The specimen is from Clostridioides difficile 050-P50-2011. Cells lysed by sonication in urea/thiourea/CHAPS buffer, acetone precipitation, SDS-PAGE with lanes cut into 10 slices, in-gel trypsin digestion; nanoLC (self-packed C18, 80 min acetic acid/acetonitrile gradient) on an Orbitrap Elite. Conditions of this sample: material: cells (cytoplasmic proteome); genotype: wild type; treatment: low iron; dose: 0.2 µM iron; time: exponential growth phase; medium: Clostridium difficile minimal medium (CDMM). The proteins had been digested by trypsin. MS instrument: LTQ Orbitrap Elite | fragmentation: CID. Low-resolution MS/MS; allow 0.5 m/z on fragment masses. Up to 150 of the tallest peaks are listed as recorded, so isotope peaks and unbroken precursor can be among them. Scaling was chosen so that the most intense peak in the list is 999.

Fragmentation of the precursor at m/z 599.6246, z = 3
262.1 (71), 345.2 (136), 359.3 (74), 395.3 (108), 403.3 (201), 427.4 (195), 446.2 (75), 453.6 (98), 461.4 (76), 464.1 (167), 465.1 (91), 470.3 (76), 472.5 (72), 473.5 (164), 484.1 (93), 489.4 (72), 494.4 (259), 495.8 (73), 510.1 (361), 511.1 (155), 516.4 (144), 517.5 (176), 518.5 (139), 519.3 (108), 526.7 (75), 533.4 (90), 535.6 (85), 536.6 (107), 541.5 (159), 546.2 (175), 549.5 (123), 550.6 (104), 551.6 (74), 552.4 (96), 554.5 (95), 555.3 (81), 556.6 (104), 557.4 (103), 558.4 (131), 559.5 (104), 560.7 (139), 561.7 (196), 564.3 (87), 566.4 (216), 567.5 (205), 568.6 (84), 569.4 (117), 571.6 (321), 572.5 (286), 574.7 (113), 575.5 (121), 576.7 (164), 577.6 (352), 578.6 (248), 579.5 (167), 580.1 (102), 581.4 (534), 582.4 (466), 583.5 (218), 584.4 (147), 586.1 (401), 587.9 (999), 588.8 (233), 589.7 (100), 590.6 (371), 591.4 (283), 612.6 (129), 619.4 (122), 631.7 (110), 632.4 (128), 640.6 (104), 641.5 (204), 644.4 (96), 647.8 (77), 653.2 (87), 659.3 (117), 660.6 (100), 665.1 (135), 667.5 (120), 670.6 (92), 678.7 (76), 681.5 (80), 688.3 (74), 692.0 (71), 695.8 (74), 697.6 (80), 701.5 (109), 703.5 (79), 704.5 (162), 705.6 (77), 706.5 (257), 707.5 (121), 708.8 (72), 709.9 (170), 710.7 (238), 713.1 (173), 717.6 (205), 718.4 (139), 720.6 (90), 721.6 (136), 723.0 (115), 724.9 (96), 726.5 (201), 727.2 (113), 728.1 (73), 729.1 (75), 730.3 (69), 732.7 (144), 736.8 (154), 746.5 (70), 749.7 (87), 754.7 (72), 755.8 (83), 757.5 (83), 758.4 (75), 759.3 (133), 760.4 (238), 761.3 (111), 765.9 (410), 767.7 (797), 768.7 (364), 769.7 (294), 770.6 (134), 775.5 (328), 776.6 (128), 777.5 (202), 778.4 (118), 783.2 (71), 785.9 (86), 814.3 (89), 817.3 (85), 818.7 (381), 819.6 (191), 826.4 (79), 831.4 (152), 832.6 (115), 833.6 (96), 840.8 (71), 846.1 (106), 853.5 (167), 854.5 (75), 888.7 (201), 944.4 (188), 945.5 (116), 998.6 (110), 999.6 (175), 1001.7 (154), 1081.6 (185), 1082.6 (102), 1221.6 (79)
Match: FIDENPDLFEITESK
Match confidence: fairly confident, 90%
Runners-up: none found
Modifications: none
Calculated mass: 1795.8516 Da
Intensity explained: 11%
Order not shown by the fragments: F1-N5, E10-I11, T12-K15
Fragment ions:
427.4  y7 2+
446.2  y4-H2O
464.1  y4
484.1  y8 2+
541.5  y9 2+
546.2  b9 2+
619.4  b5
667.5  b11 2+
706.5  y6
707.5  y6 iso1
708.8  b12-H2O 2+
831.4  b7
853.5  y7
854.5  y7 iso1
944.4  b8
945.5  b8 iso1
1081.6  y9
1082.6  y9 iso1